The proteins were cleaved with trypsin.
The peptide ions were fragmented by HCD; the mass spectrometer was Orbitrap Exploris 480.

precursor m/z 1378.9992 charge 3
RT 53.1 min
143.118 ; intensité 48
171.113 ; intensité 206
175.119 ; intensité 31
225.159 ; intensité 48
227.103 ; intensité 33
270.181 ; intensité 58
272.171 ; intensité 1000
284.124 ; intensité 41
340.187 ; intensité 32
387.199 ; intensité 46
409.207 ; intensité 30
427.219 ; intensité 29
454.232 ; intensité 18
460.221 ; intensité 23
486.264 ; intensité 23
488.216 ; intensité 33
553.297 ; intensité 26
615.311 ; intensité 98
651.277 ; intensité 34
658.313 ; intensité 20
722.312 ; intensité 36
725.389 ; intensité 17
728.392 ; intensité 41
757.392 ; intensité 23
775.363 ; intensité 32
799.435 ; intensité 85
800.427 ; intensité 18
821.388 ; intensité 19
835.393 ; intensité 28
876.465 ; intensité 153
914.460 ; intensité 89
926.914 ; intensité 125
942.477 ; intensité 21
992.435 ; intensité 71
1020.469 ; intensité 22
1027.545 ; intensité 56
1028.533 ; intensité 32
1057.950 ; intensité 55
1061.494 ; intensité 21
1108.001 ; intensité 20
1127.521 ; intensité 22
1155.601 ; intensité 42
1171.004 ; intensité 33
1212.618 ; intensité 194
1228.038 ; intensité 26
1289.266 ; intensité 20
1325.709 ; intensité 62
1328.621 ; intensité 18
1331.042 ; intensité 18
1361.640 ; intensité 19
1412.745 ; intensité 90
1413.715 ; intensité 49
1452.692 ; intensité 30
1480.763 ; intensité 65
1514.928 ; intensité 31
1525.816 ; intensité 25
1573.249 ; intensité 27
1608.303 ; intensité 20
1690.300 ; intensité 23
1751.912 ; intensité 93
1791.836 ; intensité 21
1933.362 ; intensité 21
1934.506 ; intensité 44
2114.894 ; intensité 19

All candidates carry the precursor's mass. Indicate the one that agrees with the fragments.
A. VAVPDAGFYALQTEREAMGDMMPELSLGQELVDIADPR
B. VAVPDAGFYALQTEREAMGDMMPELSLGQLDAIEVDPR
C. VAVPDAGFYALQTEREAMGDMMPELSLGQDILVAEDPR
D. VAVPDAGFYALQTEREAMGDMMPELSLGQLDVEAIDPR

The peptide is VAVPDAGFYALQTEREAMGDMMPELSLGQLDAIEVDPR (B).

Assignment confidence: almost certain
Matched peaks: 175.12 [y1] | 272.17 [y2] | 387.20 [y3] | 486.26 [y4] | 615.31 [y5] | 728.39 [y6] | 799.44 [y7] | 914.46 [y8] | 1027.55 [y9] | 1155.60 [y10] | 1212.62 [y11] | 1325.71 [y12] | 1412.75 [y13] | 1525.82 [y14] | 1751.91 [y16] | 876.47 [y16++] | 1608.30 [y29++] | 1791.84 [y32++] | 1289.27 [y35+++] | 171.11 [b2] | 270.18 [b3] | 553.30 [b6] | 757.39 [b8] | 1061.49 [b20++] | 1328.62 [y24-NH3++] | 143.12 [a2] | 227.10 [int(PE)] | 284.12 [int(PDA)] | 340.19 [int(PEL)] | 427.22 [int(PELS)] | 488.22 [int(PDAGF)] | 651.28 [int(PDAGFY)]